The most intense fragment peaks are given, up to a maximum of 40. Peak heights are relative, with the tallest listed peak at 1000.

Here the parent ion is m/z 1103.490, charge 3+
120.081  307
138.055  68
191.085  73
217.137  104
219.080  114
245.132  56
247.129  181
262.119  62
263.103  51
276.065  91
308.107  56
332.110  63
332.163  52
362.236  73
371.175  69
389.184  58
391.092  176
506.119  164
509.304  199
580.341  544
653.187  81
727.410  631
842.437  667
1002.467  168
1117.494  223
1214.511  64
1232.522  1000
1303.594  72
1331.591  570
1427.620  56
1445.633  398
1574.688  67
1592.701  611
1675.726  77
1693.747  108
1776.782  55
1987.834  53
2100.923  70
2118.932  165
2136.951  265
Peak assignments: {"y2": 247.129, "b1": 362.236, "b2": 509.304, "b3": 580.341, "b4": 727.410, "b5": 842.437, "b6": 1002.467, "b7": 1117.494, "b8": 1232.522, "b9": 1331.591, "b10": 1445.633, "b11": 1592.701, "b12": 1693.747, "b16": 2136.951, "b8-H2O": 1214.511, "b10-H2O": 1427.620, "b11-H2O": 1574.688, "b12-H2O": 1675.726, "b13-H2O": 1776.782, "b16-H2O": 2118.932, "a9": 1303.594, "internal MS-CO": 191.085, "internal LM-CO": 217.137, "internal MS": 219.080, "internal LM": 245.132, "internal NF": 262.119, "internal FD": 263.103, "internal DC[Carbamidomethyl]": 276.065, "internal C[Carbamidomethyl]F": 308.107, "internal LMS": 332.163, "internal GLMS": 389.184, "internal DC[Carbamidomethyl]D": 391.092, "internal DC[Carbamidomethyl]DD": 506.119, "immonium F": 120.081}
Peptide call: [TMTpro]-GFAFDC[Carbamidomethyl]DDVNFTTDNLC[Carbamidomethyl]FVGLMSMID
Match confidence: confident, 99%
Elemental formula: C138[13C]7H215N31[15N]2O47S4 | Source protein: Sodium/potassium-transporting ATPase subunit alpha-3 (Atp1a3, P06687) | Location: 558-583 | Observed mass: 3307.448 Da | Residues the ladder does not order: T13-L16, C17-M24, I25-D26

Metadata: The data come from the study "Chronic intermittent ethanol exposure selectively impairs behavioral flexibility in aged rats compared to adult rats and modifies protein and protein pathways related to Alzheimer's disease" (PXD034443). The sample analysed here came from Rattus norvegicus. Conditions of this sample: material: hippocampus; time: young adult (8 weeks old at start); tmt mix: ethanol gavage and water gavage rats; fraction: 5. Enzyme used for proteolysis: trypsin. Analysis was carried out on Q Exactive HF.